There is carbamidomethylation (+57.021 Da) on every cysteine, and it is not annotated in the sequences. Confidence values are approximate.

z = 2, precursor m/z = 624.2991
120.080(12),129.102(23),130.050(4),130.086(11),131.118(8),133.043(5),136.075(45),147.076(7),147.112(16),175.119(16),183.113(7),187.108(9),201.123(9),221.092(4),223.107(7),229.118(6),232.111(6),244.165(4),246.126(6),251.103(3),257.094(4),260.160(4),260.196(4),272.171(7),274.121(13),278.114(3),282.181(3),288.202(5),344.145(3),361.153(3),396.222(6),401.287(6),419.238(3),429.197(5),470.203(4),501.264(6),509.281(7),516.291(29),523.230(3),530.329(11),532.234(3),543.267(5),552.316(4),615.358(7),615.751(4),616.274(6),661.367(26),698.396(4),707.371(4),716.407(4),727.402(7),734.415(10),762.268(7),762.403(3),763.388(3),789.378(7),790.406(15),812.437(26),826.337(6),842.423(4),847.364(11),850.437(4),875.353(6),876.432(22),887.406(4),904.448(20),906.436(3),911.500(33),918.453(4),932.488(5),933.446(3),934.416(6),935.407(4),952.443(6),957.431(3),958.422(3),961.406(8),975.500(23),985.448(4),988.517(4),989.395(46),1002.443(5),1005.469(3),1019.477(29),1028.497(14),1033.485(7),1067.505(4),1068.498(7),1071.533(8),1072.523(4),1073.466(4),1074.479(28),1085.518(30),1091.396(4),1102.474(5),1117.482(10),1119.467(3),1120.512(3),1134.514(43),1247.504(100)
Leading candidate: LDDNEMELIR
Assignment confidence: 0.99
Molecular formula: C51H86N14O20S
Matched intensity: 20%
Bond coverage: 9 of 9
Source protein: Globin domain-containing protein (g.45438, A0A1B6G4Z3)
Observed mass: 1246.584 Da
Identified fragments:
- y1, 175.119
- y2, 288.202
- y3, 401.287
- y4, 530.329
- y5, 661.367
- y6, 790.406
- y7, 904.448
- y8, 1019.477
- y9, 1134.514
- b2, 229.118
- b3, 344.145
- b9, 1073.466
- y8-NH3, 1002.443
- y9-NH3, 1117.482
- a2, 201.123
Probably mixed in: ICVNM(+15.99)VPFPR [z=2] - y2 272.171, b2 274.121, y3 419.238, y4 516.291, y5 615.358, y7 876.432, y8 975.500

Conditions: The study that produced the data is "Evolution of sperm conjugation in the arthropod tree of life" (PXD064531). Spermatostyles microdissected from seminal vesicles, sperm removed, solubilised in Laemmli buffer, separated by SDS-PAGE into 4 slices, in-gel trypsin digestion; nanoLC C18 90 min gradient on Orbitrap Fusion Lumos, data-dependent top-20 CID MS/MS. Conditions of this sample: organism: Cuerna striata; material: spermatostyles (pooled from several males); extract: SDS-PAGE gel slice, in-gel tryptic digest; fraction: gel slice 4. The protease here was trypsin. Spectra from Orbitrap Fusion Lumos.